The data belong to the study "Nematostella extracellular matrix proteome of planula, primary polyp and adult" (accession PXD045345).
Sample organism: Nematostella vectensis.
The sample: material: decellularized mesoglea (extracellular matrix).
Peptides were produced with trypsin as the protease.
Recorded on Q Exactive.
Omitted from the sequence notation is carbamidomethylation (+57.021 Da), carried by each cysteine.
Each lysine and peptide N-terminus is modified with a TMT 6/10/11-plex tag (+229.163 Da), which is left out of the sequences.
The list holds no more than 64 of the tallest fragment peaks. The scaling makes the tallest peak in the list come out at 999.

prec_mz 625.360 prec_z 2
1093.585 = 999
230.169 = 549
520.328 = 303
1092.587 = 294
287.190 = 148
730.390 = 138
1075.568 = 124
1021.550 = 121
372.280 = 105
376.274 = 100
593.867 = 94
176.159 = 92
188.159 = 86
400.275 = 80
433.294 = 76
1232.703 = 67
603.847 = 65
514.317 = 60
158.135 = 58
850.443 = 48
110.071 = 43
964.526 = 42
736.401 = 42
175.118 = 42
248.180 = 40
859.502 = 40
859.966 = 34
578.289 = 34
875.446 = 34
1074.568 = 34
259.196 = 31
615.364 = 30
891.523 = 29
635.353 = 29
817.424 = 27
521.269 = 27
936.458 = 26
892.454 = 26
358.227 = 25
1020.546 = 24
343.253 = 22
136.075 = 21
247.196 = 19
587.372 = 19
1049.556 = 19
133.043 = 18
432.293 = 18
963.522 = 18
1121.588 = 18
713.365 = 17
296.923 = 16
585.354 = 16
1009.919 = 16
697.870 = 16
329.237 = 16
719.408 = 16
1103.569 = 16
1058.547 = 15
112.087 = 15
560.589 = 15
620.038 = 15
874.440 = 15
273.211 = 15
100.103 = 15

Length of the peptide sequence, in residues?
The peptide is 8 residues long.

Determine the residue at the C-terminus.
Lysine, symbol K.

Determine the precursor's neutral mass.
The calculation (m/z − 1.00728) × 2 returns 1248.705 Da.

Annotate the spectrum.
m/z 230.169: tag ion
m/z 259.196: a1
m/z 287.190: b1
m/z 372.280: a2
m/z 376.274: y1
m/z 400.275: b2
m/z 433.294: y2
m/z 514.317: b3
m/z 520.328: y3
m/z 587.372: a4
m/z 615.364: b4
m/z 635.353: y4
m/z 713.365: b5-NH3
m/z 730.390: b5
m/z 736.401: y5
m/z 817.424: b6
m/z 850.443: y6
m/z 874.440: b7
m/z 963.522: y7

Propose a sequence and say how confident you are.
GLNTDSGK - 99%